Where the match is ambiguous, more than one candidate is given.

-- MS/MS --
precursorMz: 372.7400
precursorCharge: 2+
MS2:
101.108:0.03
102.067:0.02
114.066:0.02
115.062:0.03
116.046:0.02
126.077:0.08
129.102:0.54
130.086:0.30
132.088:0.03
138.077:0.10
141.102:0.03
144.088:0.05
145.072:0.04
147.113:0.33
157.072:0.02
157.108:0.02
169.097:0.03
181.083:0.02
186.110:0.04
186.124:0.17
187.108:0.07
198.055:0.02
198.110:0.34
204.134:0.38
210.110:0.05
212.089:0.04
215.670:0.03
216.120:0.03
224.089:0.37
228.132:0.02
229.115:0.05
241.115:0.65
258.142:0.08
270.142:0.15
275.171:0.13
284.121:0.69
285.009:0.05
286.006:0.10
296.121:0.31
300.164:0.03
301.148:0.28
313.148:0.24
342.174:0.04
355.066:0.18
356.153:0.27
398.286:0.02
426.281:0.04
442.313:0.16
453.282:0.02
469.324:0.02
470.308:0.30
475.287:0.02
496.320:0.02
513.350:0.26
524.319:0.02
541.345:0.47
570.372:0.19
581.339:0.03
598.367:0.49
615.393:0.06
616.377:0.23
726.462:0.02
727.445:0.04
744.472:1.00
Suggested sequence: RLTVAGK, 0.95
Modifications: none
Theoretical neutral mass: 743.4654 Da
Precursor error: +0.1 ppm
Bond coverage: 4 of 6
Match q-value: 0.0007
Protein match: Small ribosomal subunit protein uS13 (rpsM, P73299)
Location: 114-120
Protein's organism: Synechocystis sp.
Observed mass: 743.465 Da
Matched peaks: 101.108 is immonium K, 129.102 is y1-H2O, 130.086 is y1-NH3, 147.113 is y1, 186.124 is y2-H2O, 187.108 is y2-NH3, 204.134 is y2, 258.142 is y3-NH3, 275.171 is y3, 442.313 is a4, 453.282 is b4-NH3, 470.308 is b4, 475.287 is y5, 513.350 is a5, 524.319 is b5-NH3, 541.345 is b5, 570.372 is a6, 581.339 is b6-NH3, 598.367 is b6, 744.472 is p

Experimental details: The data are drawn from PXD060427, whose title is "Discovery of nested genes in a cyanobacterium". Sample: Synechocystis sp. PCC 6803. Recorded for this sample: strain: PCC 6803 wild type; material: cells; genotype: wild type carrying rhamnose-inducible FLAG-tagged protein plasmid; medium: CD medium, high-density cultivation; time: 24 h after rhamnose induction; extract: anti-FLAG co-immunoprecipitation eluate. The peptides result from digestion with trypsin. Acquisition instrument: Q Exactive HF. These are deconvoluted peaks, so an ion of higher charge, the precursor included, can appear at its 1+ m/z.